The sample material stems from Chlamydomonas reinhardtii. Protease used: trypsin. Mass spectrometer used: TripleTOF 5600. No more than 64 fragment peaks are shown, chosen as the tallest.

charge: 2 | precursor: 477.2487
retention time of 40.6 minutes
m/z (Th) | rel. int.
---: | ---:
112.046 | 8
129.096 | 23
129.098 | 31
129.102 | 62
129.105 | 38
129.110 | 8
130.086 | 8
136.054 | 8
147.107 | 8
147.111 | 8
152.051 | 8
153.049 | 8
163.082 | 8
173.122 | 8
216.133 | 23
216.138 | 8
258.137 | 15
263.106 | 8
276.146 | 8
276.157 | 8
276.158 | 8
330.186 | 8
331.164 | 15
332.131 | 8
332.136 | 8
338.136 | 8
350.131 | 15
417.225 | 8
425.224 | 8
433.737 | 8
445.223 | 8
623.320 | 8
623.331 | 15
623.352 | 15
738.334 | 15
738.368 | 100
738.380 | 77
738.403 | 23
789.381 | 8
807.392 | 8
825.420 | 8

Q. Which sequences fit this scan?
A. SKDFSIEK
Conf.: 98%

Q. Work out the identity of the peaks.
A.
738.368	y6
129.102	y1-H2O
216.133	b2
331.164	b3
623.331	y5
130.086	y1-NH3
147.111	y1
276.157	y2
425.224	y7-NH3++
433.737	y7++
789.381	b7-H2O
807.392	b7